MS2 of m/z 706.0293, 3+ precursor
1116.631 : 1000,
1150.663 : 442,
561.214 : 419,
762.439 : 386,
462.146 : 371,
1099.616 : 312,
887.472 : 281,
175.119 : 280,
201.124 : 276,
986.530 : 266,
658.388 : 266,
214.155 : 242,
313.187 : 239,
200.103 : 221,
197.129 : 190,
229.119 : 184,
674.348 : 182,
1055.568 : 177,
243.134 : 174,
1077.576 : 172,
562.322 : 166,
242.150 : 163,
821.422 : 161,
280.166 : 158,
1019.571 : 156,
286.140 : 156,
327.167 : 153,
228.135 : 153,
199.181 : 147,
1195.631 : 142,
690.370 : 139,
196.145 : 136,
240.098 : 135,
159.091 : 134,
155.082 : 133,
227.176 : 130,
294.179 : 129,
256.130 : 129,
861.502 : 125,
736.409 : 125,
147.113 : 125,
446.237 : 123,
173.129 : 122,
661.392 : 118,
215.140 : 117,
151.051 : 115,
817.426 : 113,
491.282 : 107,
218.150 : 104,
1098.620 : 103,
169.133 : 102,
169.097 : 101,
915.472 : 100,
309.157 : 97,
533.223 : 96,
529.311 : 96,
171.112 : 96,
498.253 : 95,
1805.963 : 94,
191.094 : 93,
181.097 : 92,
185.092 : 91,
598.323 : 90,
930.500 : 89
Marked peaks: {"147.113": "y1 +K", "491.282": "y5", "562.322": "y6 +A", "661.392": "y7 +V", "762.439": "y8 +T", "861.502": "y9 +V", "1019.571": "y11 +GT", "1116.631": "y12 +P", "462.146": "b3 +C(cam)WD", "561.214": "b4 +V", "1098.620": "y12-18", "533.223": "a4", "256.130": "internal PGT", "309.157": "internal PTQ-18", "327.167": "internal PTQ", "159.091": "Imm-W"}
Putative peptide: C(cam)WDVPTQLPGTVTVASTGVK
Chance of being right: 99%
Alternatives: n/a
PTMs: carbamidomethylation on C1
Calculated monoisotopic mass: 2115.0670 Da
Error: -0.5 ppm
Intensity explained: 32%
Bonds covered: 10 of 19
From protein: Thermophilic serine proteinase (SRIMR7_31970, A0ABY3Z8Z8)
Protein positions: 368-387
Organism: Streptomyces rimosus

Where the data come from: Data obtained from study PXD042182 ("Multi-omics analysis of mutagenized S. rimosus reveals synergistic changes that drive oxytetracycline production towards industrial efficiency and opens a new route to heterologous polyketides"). In terms of species, the sample is from Streptomyces rimosus subsp. rimosus. The sample: material: cells. Cleaved with trypsin. Which instrument? Q Exactive HF. Note that fragments of known charge are reported as if singly charged.